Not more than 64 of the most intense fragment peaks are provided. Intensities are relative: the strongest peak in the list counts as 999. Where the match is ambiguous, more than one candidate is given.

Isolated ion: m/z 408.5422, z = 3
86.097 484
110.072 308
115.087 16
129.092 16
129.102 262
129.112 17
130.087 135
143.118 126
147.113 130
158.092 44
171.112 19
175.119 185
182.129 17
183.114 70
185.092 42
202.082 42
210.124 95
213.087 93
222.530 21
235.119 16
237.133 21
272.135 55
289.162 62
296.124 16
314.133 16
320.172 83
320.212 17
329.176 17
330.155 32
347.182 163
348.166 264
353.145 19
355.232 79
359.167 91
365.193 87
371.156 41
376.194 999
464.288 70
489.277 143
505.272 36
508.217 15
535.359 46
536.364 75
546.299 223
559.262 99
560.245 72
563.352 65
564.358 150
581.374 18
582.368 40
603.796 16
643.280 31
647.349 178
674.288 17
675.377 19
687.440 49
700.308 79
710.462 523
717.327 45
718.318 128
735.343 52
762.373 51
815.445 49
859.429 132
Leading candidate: QVHPDTGISNR (prob. 99%)
Mods: none
Molecular formula: C50H82N18O18
Calculated monoisotopic mass: 1222.6054 Da
Share of listed intensity explained: 67%
Protein match: Histone H2B (BJF96_g10050, A0A2J8BPI3)
Assigned peaks:
86.097 → L/I immonium
110.072 → H immonium
129.112 → R immonium
143.118 → internal GI-CO
158.092 → y1-NH3
171.112 → internal GI
175.119 → y1
185.092 → internal PD-CO
202.082 → internal SN
210.124 → b2-H2O
213.087 → internal PD
235.119 → internal HP
237.133 → internal VH
272.135 → y2-NH3
289.162 → y2
296.124 → internal PDT-H2O
314.133 → internal PDT
347.182 → b3-H2O
348.166 → b3-NH3
359.167 → y3-NH3
365.193 → b3
371.156 → internal PDTG
376.194 → y3
489.277 → y4
546.299 → y5
559.262 → b5-H2O
560.245 → b5-NH3
647.349 → y6
717.327 → b7-H2O
718.318 → b7-NH3
735.343 → b7
762.373 → y7
859.429 → y8

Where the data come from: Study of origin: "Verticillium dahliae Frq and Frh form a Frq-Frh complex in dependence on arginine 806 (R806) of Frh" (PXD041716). Material from Verticillium dahliae JR2 was analysed. The sample: strain: JR2; material: mycelium; medium: simulated xylem medium; time: 2 days; extract: GFP pull-down eluate. Digestion protease: trypsin. Spectra from Q Exactive HF. Fragment peaks have been charge-reduced to 1+ wherever their charge could be determined.